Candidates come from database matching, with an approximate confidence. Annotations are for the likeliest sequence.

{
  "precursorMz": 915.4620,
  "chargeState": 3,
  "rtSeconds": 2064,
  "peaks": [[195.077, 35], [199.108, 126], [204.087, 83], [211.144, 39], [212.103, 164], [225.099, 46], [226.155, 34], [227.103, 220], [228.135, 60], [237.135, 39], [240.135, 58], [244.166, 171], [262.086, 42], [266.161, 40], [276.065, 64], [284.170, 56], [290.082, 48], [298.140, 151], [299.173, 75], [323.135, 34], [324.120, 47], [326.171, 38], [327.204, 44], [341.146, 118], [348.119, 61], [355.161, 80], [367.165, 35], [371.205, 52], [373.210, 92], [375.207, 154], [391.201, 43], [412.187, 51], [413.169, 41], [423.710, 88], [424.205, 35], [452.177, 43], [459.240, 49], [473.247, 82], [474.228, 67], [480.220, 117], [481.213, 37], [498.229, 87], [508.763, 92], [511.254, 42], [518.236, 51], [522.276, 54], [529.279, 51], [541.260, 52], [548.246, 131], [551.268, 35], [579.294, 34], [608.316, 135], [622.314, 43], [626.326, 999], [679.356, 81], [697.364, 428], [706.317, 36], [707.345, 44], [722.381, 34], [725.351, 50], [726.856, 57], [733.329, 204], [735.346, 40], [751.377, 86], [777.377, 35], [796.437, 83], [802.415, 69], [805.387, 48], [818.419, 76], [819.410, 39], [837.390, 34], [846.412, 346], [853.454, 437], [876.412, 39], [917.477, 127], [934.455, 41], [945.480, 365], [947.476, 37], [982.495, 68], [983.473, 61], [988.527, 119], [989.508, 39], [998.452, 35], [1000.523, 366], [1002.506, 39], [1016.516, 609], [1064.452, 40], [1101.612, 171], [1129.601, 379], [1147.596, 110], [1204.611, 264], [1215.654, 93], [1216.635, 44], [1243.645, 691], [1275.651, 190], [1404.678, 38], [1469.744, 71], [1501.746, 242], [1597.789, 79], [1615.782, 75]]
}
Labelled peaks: 284.170 = y2+ +HK, 371.205 = y3+ +S, 529.279 = y5+ +GT, 626.326 = y6+ +P, 697.364 = y7+ +A, 796.437 = y8+ +V, 853.454 = y9+ +G, 1000.523 = y10+ +F, 1147.596 = y11+ +F, 1204.611 = y12+ +G, 1275.651 = y13+ +A, 1501.746 = y15+ +PE, 751.377 = y15++, 1615.782 = y16+ +N, 548.246 = b4+, 733.329 = b6+ +GQ, 367.165 = b6++, 846.412 = b7+ +L, 423.710 = b7++, 945.480 = b8+ +V, 473.247 = b8++, 1016.516 = b9+ +A, 508.763 = b9++, 1129.601 = b10+ +I, 1243.645 = b11+ +N, 1469.744 = b13+ +PE, 1597.789 = b15+ +AG, 266.161 = y2-H2O+, 608.316 = y6-H2O+, 679.356 = y7-H2O+, 726.856 = b13-NH3++, 818.419 = a7+, 988.527 = a9+, 1101.612 = a10+, 1215.654 = a11+, 199.108 = int(PE-CO), 212.103 = int(NP), 225.099 = int(SH), 227.103 = int(PE), 228.135 = int(IN), 298.140 = int(PEA), 299.173 = int(GQL), 323.135 = int(NPE-H2O), 341.146 = int(NPE), 355.161 = int(PEAG), 480.220 = int(PGTSH)
Possible identities: {"FREDGQLVAINPEAGFFGVAPGTSHK": 0.99}
Elemental formula: C124H186N34O37
Precursor error: -2.8 ppm
Intensity explained: 75%
Source protein: phosphoenolpyruvate carboxykinase (GTP) (M513_02015, A0A085MIT4)
Location: 350-375
Order not fixed by the main ion series: F1-D4, G5-Q6, P12-E13, G22-T23, H25-K26

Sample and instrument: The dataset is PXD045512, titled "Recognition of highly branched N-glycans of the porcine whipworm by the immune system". The sample material stems from Trichuris suis. SDS-PAGE band excised, reduced, alkylated, in-gel trypsin digestion; nano-LC on Acclaim PepMap C18 (25 cm) with acetonitrile/formic acid gradient; Q Exactive HF Orbitrap, positive mode, top-10 HCD data-dependent acquisition. Digestion of the proteins employed trypsin.